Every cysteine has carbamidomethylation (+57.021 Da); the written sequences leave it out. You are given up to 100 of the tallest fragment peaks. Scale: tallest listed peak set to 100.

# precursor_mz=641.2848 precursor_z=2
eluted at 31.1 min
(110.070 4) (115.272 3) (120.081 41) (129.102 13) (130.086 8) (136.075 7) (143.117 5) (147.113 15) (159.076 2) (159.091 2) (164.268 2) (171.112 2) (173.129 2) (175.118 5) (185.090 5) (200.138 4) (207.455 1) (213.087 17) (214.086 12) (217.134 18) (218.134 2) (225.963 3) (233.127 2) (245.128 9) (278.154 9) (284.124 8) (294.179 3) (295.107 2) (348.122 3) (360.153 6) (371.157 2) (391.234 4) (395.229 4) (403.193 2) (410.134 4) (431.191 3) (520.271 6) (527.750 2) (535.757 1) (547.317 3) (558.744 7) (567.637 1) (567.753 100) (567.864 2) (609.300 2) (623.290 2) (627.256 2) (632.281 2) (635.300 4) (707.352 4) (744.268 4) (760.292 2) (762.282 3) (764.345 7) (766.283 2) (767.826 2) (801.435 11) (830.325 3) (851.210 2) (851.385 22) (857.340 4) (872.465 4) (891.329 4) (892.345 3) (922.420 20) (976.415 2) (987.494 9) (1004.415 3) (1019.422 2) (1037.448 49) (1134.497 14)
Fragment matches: 147.11 (y1), 278.15 (y2), 391.23 (y3), 520.27 (y4), 635.30 (y5), 764.35 (y6), 851.39 (y7), 922.42 (y8), 1037.45 (y9), 1134.50 (y10), 567.75 (y10^2+), 245.13 (b2), 360.15 (b3), 431.19 (b4), 762.28 (b7), 891.33 (b8), 1004.42 (b9), 129.10 (y1-18), 130.09 (y1-17), 1019.42 (y9-18), 558.74 (y10-18^2+), 217.13 (a2), 403.19 (a4), 632.28 (precursor-18^2+), 159.08 (int. AS), 185.09 (int. PD-28), 213.09 (int. PD), 284.12 (int. PDA), 371.16 (int. PDAS), 120.08 (immonium F)
Leading candidate: FPDASEDELMK [99%]
Modified residues: none | Chemical formula: C55H84N12O21S | Theoretical neutral mass: 1280.5595 Da | Error: -3.4 ppm | Measured neutral mass: 1280.555 Da | Stretches of unproven order: none

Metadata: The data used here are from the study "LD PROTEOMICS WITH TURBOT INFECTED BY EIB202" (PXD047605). Sample source (organism): Scophthalmus maximus. Digestion enzyme: trypsin. The spectra come from Q Exactive HF, and fragmentation was by HCD.